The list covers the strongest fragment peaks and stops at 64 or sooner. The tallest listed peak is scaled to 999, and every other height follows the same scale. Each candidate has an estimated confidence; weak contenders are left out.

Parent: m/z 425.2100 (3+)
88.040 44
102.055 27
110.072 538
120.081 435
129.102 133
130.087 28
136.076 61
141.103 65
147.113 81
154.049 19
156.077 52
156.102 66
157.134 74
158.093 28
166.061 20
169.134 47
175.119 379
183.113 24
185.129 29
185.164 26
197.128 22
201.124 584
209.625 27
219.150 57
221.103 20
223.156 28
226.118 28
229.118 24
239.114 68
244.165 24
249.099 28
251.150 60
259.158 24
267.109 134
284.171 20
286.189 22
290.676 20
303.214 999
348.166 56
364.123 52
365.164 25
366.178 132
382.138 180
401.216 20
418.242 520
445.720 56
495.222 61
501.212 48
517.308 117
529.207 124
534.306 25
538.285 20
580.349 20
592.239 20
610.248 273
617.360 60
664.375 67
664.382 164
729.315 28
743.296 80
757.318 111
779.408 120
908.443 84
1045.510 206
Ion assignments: y1 at 175.119, y2 at 303.214, y3 at 418.242, y3^2 at 209.625, y4 at 517.308, y4^2 at 259.158, y5 at 664.375, y6 at 779.408, y7 at 908.443, y8 at 1045.510, b2 at 229.118, b3 at 366.178, b4 at 495.222, b5 at 610.248, b6 at 757.318, y1-NH3 at 158.093, y2-NH3 at 286.189, y3-NH3 at 401.216, y7-H2O^2 at 445.720, b3-H2O at 348.166, b5-H2O at 592.239, a1 at 88.040, a2 at 201.124, int IH-CO at 223.156, int HE-CO at 239.114, int HE-H2O at 249.099, int IH at 251.150, int HE at 267.109, int HED at 382.138, int HEDF at 529.207, E immonium at 102.055, H immonium at 110.072, F immonium at 120.081
Leading candidate: DIHEDFVDKR
Conf.: firm
Chemical formula: C55H84N16O19 | Precursor mass error: -1.3 ppm | Bond coverage: 8 of 9 | Order not shown by the fragments: D1-I2

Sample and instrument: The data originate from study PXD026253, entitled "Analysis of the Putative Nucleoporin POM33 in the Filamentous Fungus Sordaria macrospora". Species sampled: Sordaria macrospora. Experimental condition: material: mycelium; medium: biomalt maize medium (BMM), liquid; time: 3 days growth; extract: anti-TagRFP-T pulldown, in-gel tryptic digest. Digestion: trypsin. Spectra were acquired on Q Exactive HF. Where isotope peaks gave a fragment's charge, it was converted to its singly charged m/z.